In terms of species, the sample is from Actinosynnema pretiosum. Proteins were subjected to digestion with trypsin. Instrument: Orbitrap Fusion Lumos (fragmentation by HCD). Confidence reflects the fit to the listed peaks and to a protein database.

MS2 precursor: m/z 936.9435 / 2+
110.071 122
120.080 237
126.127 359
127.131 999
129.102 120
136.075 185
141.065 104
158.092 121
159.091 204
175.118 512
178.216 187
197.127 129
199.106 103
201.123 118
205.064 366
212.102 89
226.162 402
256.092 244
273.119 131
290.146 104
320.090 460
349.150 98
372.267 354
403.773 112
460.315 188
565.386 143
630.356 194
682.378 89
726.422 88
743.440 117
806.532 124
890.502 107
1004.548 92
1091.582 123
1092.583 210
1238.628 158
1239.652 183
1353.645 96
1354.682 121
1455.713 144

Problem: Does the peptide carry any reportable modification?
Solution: Yes, report oxidation on M1.

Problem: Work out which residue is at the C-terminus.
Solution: R (arginine).

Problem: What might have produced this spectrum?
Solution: {"M(+15.99)GDVTDFSNFLGAVIDR": "99%"}

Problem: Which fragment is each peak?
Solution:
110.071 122 ?
120.080 237 Imm-F
126.127 359 ?
127.131 999 ?
129.102 120 ?
136.075 185 ?
141.065 104 b(2)-CH4SO+
158.092 121 y(1)-NH3+
159.091 204 ?
175.118 512 y(1)+
178.216 187 ?
197.127 129 ?
199.106 103 ?
201.123 118 ?
205.064 366 b(2)+
212.102 89 ?
226.162 402 ?
256.092 244 b(3)-CH4SO+
273.119 131 y(2)-NH3+
290.146 104 y(2)+
320.090 460 b(3)+
349.150 98 int FSN
372.267 354 ?
403.773 112 ?
460.315 188 ?
565.386 143 ?
630.356 194 y(6)+
682.378 89 ?
726.422 88 ?
743.440 117 y(7)+
806.532 124 ?
890.502 107 y(8)+
1004.548 92 y(9)+
1091.582 123 y(10)+
1092.583 210 ?
1238.628 158 ?
1239.652 183 ?
1353.645 96 ?
1354.682 121 ?
1455.713 144 ?

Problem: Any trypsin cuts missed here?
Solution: It has none.

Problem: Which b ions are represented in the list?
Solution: b2 and b3.

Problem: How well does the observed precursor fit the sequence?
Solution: The error is 0.0 ppm, given a calculated m/z of 936.9435.